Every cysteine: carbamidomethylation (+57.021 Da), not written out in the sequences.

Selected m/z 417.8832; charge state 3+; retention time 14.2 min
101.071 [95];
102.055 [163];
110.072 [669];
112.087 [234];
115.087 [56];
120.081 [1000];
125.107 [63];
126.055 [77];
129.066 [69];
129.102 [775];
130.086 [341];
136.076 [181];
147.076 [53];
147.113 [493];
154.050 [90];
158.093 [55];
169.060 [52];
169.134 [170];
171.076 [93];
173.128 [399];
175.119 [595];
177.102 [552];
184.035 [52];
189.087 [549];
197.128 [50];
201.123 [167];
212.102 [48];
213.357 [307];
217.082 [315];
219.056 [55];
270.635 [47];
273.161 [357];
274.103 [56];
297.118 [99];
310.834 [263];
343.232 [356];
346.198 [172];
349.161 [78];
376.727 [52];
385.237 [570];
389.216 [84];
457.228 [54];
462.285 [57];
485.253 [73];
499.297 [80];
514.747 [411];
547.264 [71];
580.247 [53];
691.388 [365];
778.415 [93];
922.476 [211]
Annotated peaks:
147.113 y1+ +K
343.232 y3+ +PV
691.388 y6+ +PNH
346.198 y6++
778.415 y7+ +S
922.476 y9+ +GS
201.123 b2+ +LS
129.102 y1-H2O+
130.086 y1-NH3+
462.285 y4-H2O+
173.128 a2+
274.103 internal SEG
349.161 internal PNH
102.055 imm E
110.072 imm H
Top candidate: LSEGSSPNHPVK
Confidence in the match: almost certain
Other candidates: none
Modified residues: none; Monoisotopic mass: 1250.6255 Da; Mass error: +1.8 ppm; Cleavages seen: 6 of 11; Order not fixed by the main ion series: L1-S2, G4-S5, P7-H9, P10-V11

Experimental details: The specimen is from Dreissena polymorpha. Protease for the digest: trypsin. Data acquired on Q Exactive.